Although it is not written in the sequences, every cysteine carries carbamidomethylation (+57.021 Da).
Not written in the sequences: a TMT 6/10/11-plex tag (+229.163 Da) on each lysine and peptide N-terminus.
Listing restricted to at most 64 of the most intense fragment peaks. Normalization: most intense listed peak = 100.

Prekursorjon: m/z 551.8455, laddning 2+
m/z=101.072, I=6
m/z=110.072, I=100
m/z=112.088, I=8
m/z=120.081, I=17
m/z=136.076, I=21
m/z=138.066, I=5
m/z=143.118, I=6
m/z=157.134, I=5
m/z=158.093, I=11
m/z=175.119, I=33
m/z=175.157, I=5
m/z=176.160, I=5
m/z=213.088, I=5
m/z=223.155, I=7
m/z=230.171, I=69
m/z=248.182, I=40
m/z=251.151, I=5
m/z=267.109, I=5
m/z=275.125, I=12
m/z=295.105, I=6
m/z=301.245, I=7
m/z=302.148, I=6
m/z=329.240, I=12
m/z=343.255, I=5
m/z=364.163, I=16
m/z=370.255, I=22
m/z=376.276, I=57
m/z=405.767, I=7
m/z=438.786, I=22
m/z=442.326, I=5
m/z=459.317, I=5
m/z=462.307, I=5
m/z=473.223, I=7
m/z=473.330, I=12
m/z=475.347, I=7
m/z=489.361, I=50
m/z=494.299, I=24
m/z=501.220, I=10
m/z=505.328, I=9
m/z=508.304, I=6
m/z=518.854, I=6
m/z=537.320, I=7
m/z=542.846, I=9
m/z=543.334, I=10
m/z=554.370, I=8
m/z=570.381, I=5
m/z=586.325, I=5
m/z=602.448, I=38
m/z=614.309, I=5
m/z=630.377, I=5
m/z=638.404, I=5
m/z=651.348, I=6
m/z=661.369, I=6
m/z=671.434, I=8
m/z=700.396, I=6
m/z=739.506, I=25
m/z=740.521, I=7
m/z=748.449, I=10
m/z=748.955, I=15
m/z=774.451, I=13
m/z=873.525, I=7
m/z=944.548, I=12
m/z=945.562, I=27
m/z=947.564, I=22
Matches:
- VLQTLGSR	0.90
PTMs: only the fixed ones
Share of listed intensity explained: 22%
Bond coverage: 5 of 7
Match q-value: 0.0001
Protein: TELO2-interacting protein 1 homolog (Tti1, A6JWU6)
Position in protein: 930-937
Organism: Rattus norvegicus
Neutral mass: 1101.676 Da
Order taken from the database: L5-S7
Fragment ions: 101.072 -> imm Q; 112.088 -> imm R-NH3; 158.093 -> y1-NH3; 175.119 -> y1; 230.171 -> whole tag; 301.245 -> a1; 302.148 -> y3-NH3; 329.240 -> b1; 442.326 -> b2; 542.846 -> prec-H2O 2+; 543.334 -> prec-NH3 2+; 570.381 -> b3; 661.369 -> y6; 671.434 -> b4; 774.451 -> y7

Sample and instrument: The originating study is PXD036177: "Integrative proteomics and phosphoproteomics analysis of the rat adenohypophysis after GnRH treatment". Sampled organism(s): Rattus norvegicus. Experimental condition: material: adenohypophysis; multiplexed conditions: negative control and GnRH (gonadorelin) treated. Digestion: trypsin. MS2 spectra: HCD, acquired on Q Exactive HF.